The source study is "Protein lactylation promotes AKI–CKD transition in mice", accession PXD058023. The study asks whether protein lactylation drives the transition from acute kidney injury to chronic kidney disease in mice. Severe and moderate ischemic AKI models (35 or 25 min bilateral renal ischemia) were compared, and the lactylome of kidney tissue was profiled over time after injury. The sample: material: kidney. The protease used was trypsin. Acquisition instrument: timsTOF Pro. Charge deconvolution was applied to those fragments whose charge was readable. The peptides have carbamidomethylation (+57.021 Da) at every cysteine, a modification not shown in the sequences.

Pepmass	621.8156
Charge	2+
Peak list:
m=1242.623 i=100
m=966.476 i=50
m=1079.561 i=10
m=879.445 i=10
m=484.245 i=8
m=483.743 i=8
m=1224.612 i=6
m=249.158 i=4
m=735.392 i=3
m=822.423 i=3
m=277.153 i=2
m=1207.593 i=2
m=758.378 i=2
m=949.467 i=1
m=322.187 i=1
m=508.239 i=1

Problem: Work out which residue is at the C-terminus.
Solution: That is arginine (R).

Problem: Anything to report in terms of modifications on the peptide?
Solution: The answer is no.

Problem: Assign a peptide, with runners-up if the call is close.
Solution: YISGSIHYFR
Match probability: 0.99
Competing matches: -

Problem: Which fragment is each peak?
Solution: 249.16: a2, 277.15: b2, 322.19: y2, 483.74: y8²⁺, 484.25: y8²⁺+i, 508.24: b5, 735.39: y5, 758.38: b7, 822.42: y6, 879.45: y7, 966.48: y8, 1079.56: y9, 1242.62: p

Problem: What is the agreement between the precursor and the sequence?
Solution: Theoretical m/z = 621.8169, thus error = -2.1 ppm.

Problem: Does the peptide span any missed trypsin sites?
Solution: The peptide contains none.